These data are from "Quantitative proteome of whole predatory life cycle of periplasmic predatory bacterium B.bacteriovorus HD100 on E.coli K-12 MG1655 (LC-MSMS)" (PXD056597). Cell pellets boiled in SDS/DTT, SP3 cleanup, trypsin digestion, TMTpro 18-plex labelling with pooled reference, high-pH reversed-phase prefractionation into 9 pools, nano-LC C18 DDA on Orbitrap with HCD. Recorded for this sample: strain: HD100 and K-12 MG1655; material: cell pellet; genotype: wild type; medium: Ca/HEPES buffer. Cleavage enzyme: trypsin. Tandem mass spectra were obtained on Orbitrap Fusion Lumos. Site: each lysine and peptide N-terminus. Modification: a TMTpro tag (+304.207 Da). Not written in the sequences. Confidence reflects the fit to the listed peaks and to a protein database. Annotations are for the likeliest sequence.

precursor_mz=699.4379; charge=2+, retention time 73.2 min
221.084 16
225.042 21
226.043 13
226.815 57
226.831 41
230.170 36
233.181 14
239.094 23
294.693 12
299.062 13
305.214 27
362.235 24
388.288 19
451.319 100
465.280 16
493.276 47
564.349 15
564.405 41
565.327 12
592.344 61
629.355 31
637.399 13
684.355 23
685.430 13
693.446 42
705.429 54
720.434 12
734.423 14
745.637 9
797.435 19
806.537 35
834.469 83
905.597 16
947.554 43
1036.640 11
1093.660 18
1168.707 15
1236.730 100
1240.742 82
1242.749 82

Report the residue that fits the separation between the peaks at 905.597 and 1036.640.
With a residue mass of 131.040, methionine (M) matches the gap of 131.043.

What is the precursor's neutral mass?
The neutral mass is 1396.861 Da, from (m/z − 1.00728) × 2.

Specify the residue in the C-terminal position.
Lysine [K].

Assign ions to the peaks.
451.319 is y1+, 834.469 is b5+, 592.344 is b3+, 705.429 is b4+, 493.276 is b2+, 947.554 is b6+, 693.446 is y3+, 564.405 is y2+, 806.537 is y4+, 305.214 is whole tag, 362.235 is b1+, 465.280 is a2+, 905.597 is y5+, 564.349 is a3+, 1036.640 is y6+

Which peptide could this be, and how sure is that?
GMVLEIK
Confidence: 99%

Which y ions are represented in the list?
y1, y2, y3, y4, y5 and y6.

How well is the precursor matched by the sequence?
The calculated m/z comes out at 699.4377, for an error of +0.2 ppm.

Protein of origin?
Oligopeptide transport system permease protein (oppC, Q6MJR0), residues 160 to 166.

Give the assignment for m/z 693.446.
What appears at m/z 693.446 is y3+, namely the last 3 residues (EIK), charge 1+.